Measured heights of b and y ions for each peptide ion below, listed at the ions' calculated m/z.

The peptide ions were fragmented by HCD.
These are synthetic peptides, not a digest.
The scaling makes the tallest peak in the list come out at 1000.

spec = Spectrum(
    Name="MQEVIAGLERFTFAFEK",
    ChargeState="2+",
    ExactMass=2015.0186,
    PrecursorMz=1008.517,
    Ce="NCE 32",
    peaks=[
    (147.113, 256, "y1"),
    (260.106, 718, "b2"),
    (276.155, 179, "y2"),
    (389.149, 1000, "b3"),
    (423.224, 256, "y3"),
    (488.217, 487, "b4"),
    (494.261, 179, "y4"),
    (601.301, 51, "b5"),
    (641.329, 103, "y5"),
    (672.339, 51, "b6"),
    (672.851, 26, "y11^2+"),
    (708.370, 77, "y12^2+"),
    (764.912, 26, "y13^2+"),
    (814.446, 103, "y14^2+"),
    (842.444, 26, "b8"),
    (878.967, 103, "y15^2+"),
    (889.445, 77, "y7"),
    (942.996, 51, "y16^2+"),
    (1045.547, 77, "y8"),
    (1127.588, 51, "b10"),
    (1174.589, 128, "y9"),
    (1274.656, 51, "b11"),
    (1287.673, 103, "y10"),
    (1344.695, 385, "y11"),
    (1375.704, 77, "b12"),
    (1415.732, 564, "y12"),
    (1522.772, 77, "b13"),
    (1528.816, 410, "y13"),
    (1593.809, 154, "b14"),
    (1627.884, 103, "y14"),
    (1740.878, 103, "b15"),
    (1756.927, 154, "y15"),
    (1869.920, 51, "b16")
]
)

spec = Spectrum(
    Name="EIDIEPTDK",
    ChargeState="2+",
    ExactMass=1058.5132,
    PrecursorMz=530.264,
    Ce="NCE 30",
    peaks=[
    (147.113, 220, "y1"),
    (243.134, 150, "b2"),
    (262.140, 90, "y2"),
    (351.687, 50, "y6^2+"),
    (358.161, 130, "b3"),
    (363.187, 70, "y3"),
    (460.240, 1000, "y4"),
    (589.283, 690, "y5"),
    (702.367, 250, "y6"),
    (817.394, 930, "y7")
]
)

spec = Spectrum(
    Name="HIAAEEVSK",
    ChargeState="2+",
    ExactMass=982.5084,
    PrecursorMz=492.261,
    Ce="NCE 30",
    peaks=[
    (147.113, 210, "y1"),
    (234.145, 370, "y2"),
    (251.150, 530, "b2"),
    (322.187, 70, "b3"),
    (333.213, 150, "y3"),
    (393.224, 50, "b4"),
    (419.209, 20, "b8^2+"),
    (462.256, 90, "y4"),
    (522.267, 90, "b5"),
    (591.298, 50, "y5"),
    (651.310, 380, "b6"),
    (662.336, 160, "y6"),
    (733.373, 1000, "y7"),
    (750.378, 220, "b7"),
    (837.410, 80, "b8"),
    (846.457, 510, "y8")
]
)

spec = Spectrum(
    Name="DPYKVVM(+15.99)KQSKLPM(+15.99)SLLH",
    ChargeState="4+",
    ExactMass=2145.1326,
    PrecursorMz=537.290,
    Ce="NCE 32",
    peaks=[
    (156.077, 1000, "y1"),
    (213.087, 117, "b2"),
    (269.161, 106, "y2"),
    (357.186, 372, "y6^2+"),
    (376.150, 53, "b3"),
    (382.245, 21, "y3"),
    (413.728, 43, "y7^2+"),
    (433.248, 43, "y11^3+"),
    (469.277, 117, "y4"),
    (477.776, 21, "y8^2+"),
    (482.260, 74, "y12^3+"),
    (515.283, 43, "y13^3+"),
    (521.292, 596, "y9^2+"),
    (548.305, 117, "y14^3+"),
    (585.321, 149, "y10^2+"),
    (588.972, 32, "b15^3+"),
    (591.004, 213, "y15^3+"),
    (603.314, 106, "b5"),
    (616.312, 43, "y5"),
    (626.667, 43, "b16^3+"),
    (645.358, 309, "y16^3+"),
    (649.368, 213, "y11^2+"),
    (664.362, 21, "b17^3+"),
    (677.709, 43, "y17^3+"),
    (702.382, 53, "b6"),
    (713.365, 298, "y6"),
    (717.395, 32, "b12^2+"),
    (772.420, 32, "y13^2+"),
    (821.955, 43, "y14^2+"),
    (826.449, 53, "y7"),
    (849.417, 32, "b7"),
    (939.497, 21, "b16^2+")
]
)

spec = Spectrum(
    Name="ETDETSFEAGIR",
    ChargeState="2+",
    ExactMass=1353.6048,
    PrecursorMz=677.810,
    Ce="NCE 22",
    peaks=[
    (175.119, 190, "y1"),
    (231.098, 170, "b2"),
    (288.203, 50, "y2"),
    (345.224, 310, "y3"),
    (346.124, 160, "b3"),
    (416.262, 340, "y4"),
    (440.730, 30, "y8^2+"),
    (475.167, 140, "b4"),
    (505.251, 30, "y9^2+"),
    (545.304, 430, "y5"),
    (562.765, 70, "y10^2+"),
    (576.215, 120, "b5"),
    (613.288, 70, "y11^2+"),
    (663.247, 40, "b6"),
    (692.373, 530, "y6"),
    (779.405, 1000, "y7"),
    (810.315, 30, "b7"),
    (880.452, 780, "y8"),
    (939.358, 30, "b8"),
    (1009.495, 140, "y9"),
    (1124.522, 350, "y10"),
    (1180.500, 20, "b11")
]
)

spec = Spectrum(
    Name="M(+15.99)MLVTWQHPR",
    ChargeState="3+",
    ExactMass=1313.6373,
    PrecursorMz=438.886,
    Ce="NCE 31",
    peaks=[
    (175.119, 310, "y1"),
    (205.119, 130, "y3^2+"),
    (272.172, 1000, "y2"),
    (279.083, 180, "b2"),
    (362.188, 210, "y5^2+"),
    (392.167, 200, "b3"),
    (409.231, 890, "y3"),
    (412.712, 430, "y6^2+"),
    (462.246, 240, "y7^2+"),
    (491.236, 20, "b4"),
    (518.788, 70, "y8^2+"),
    (537.289, 750, "y4"),
    (592.283, 50, "b5"),
    (723.369, 540, "y5"),
    (824.416, 850, "y6"),
    (923.485, 150, "y7")
]
)

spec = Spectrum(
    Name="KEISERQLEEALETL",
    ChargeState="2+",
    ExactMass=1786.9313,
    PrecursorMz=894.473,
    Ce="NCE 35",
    peaks=[
    (132.102, 220, "y1"),
    (233.150, 510, "y2"),
    (258.145, 80, "b2"),
    (362.192, 30, "y3"),
    (371.229, 100, "b3"),
    (436.235, 30, "b7^2+"),
    (458.261, 20, "b4"),
    (492.777, 60, "b8^2+"),
    (557.299, 220, "b9^2+"),
    (587.304, 30, "b5"),
    (621.820, 580, "b10^2+"),
    (657.338, 1000, "b11^2+"),
    (713.880, 280, "b12^2+"),
    (743.405, 100, "b6"),
    (778.402, 160, "b13^2+"),
    (828.926, 50, "b14^2+"),
    (871.463, 60, "b7"),
    (984.547, 80, "b8"),
    (1113.590, 150, "b9"),
    (1201.642, 20, "y10"),
    (1242.632, 180, "b10"),
    (1313.670, 140, "b11"),
    (1330.685, 10, "y11"),
    (1426.754, 20, "b12")
]
)

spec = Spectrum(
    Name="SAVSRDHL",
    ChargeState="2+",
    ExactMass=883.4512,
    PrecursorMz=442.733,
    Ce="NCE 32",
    peaks=[
    (132.102, 150, "y1"),
    (159.076, 420, "b2"),
    (258.145, 50, "b3"),
    (269.161, 100, "y2"),
    (314.164, 30, "y5^2+"),
    (363.698, 410, "y6^2+"),
    (377.186, 210, "b7^2+"),
    (384.188, 60, "y3"),
    (399.217, 220, "y7^2+"),
    (501.278, 40, "b5"),
    (540.289, 70, "y4"),
    (616.305, 280, "b6"),
    (627.321, 930, "y5"),
    (726.389, 1000, "y6"),
    (753.364, 190, "b7"),
    (797.426, 140, "y7")
]
)

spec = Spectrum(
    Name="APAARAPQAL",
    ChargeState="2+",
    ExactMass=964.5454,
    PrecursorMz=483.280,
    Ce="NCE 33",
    peaks=[
    (132.102, 330, "y1"),
    (169.097, 430, "b2"),
    (203.139, 330, "y2"),
    (234.140, 40, "b5^2+"),
    (240.134, 120, "b3"),
    (269.658, 30, "b6^2+"),
    (311.171, 40, "b4"),
    (318.185, 60, "b7^2+"),
    (331.198, 20, "y3"),
    (382.214, 760, "b8^2+"),
    (417.733, 70, "b9^2+"),
    (428.250, 110, "y4"),
    (447.761, 520, "y9^2+"),
    (467.272, 210, "b5"),
    (499.287, 30, "y5"),
    (538.310, 140, "b6"),
    (635.362, 20, "b7"),
    (655.389, 90, "y6"),
    (726.426, 360, "y7"),
    (763.421, 470, "b8"),
    (797.463, 1000, "y8"),
    (834.458, 130, "b9"),
    (894.516, 160, "y9")
]
)

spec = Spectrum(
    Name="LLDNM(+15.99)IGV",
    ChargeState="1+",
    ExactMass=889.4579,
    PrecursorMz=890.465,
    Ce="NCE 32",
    peaks=[
    (175.108, 10, "y2"),
    (227.175, 170, "b2"),
    (288.192, 20, "y3"),
    (342.202, 110, "b3"),
    (435.227, 140, "y4"),
    (456.245, 240, "b4"),
    (549.270, 50, "y5"),
    (603.281, 1000, "b5"),
    (716.365, 120, "b6"),
    (773.386, 50, "b7"),
    (777.381, 30, "y7")
]
)